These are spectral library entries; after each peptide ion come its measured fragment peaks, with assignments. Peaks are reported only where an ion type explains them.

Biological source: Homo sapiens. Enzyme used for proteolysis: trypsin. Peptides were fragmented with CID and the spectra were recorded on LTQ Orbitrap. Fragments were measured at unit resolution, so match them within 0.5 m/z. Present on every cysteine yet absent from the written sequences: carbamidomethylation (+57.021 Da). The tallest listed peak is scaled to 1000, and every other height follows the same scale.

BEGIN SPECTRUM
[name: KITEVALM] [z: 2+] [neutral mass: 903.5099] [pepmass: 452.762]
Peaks
149.99 [215] = y(1)
263.03 [121] = y(2)
334.08 [98] = y(3)
343.12 [33] = b(3)
378.27 [84] = b(7)^2
472.28 [63] = b(4)
571.29 [346] = b(5)
572.27 [78] = b(5) 13C
642.36 [347] = b(6)
643.34 [60] = b(6) 13C
663.31 [31] = y(6)
755.37 [1000] = b(7)
756.39 [218] = b(7) 13C
END SPECTRUM
Posterior probability: 0.99

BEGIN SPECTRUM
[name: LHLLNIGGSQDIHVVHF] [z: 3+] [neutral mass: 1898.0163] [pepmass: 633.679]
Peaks
234.10 [58] = b(2)-17
251.11 [291] = b(2)
303.06 [81] = y(2)
346.16 [66] = b(3)-18
364.22 [196] = b(3)
376.28 [58] = y(6)^2
501.29 [90] = y(4)
569.64 [85] = y(10)^2
578.80 [89] = b(16)^3
589.41 [62] = y(11)-18^2
596.24 [317] = y(16)^3
598.28 [131] = y(11)^2
638.32 [65] = y(5)
654.94 [64] = y(12)^2
700.08 [79] = b(13)^2
704.33 [96] = b(6)
712.01 [254] = y(13)^2
749.60 [94] = b(14)^2
751.46 [92] = y(6)
759.61 [58] = y(14)-18^2
768.34 [214] = y(14)^2
799.08 [224] = b(15)^2
825.13 [1000] = y(15)^2
866.37 [71] = y(7)
867.68 [116] = b(16)^2
1148.55 [57] = b(11)
1195.54 [85] = y(11)
END SPECTRUM
Posterior probability: 0.99

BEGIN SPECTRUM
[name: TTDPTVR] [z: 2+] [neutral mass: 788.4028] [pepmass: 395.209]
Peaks
157.16 [84] = y(1)-18
175.10 [110] = y(1) or a(2)
185.14 [32] = b(2)-18
203.04 [213] = b(2)
256.12 [52] = y(2)-18
300.07 [119] = b(3)-18
318.18 [85] = b(3)
472.27 [560] = y(4)
473.30 [90] = y(4) 13C
587.26 [1000] = y(5)
588.26 [219] = y(5) 13C
688.38 [26] = y(6)
END SPECTRUM
Posterior probability: 0.99